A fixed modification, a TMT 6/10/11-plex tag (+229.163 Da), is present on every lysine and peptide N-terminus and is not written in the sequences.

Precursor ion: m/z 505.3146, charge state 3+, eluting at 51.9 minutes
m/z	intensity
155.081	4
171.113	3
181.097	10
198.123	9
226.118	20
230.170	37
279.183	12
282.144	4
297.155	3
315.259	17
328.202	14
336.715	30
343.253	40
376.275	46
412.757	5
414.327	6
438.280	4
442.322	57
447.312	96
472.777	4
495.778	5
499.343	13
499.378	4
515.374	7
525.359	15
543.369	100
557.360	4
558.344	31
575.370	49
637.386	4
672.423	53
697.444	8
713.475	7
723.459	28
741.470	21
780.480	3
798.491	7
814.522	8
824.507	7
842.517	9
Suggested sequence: IVTPTTPQAK (prob. 0.99)
PTMs: only the fixed ones; Elemental formula: C63[13C]8H122N14[15N]2O19; Monoisotopic mass: 1512.9281 Da; Mass error: -4.1 ppm; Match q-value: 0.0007; From protein: protein kinase C (Pkcdelta, Q9VYN1); Stretches of unproven order: P4-T5
Interpreted peaks:
376.275 → y1
447.312 → y2
575.370 → y3
672.423 → y4
336.715 → y4^2
343.253 → b1
442.322 → b2
543.369 → b3
741.470 → b5
842.517 → b6
557.360 → y3-H2O
558.344 → y3-NH3
328.202 → y4-NH3^2
525.359 → b3-H2O
723.459 → b5-H2O
824.507 → b6-H2O
315.259 → a1
414.327 → a2
515.374 → a3
713.475 → a5
814.522 → a6
198.123 → int. PQ-CO
226.118 → int. PQ
297.155 → int. PQA
230.170 → tag ion

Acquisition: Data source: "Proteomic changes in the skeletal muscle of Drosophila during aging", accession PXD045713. Origin (species): Drosophila melanogaster. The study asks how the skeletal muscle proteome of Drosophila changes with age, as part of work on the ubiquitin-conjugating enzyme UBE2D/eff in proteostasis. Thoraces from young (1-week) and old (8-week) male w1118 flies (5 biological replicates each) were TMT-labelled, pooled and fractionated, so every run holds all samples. Digestion enzyme: trypsin. Instrument: Orbitrap Fusion, HCD.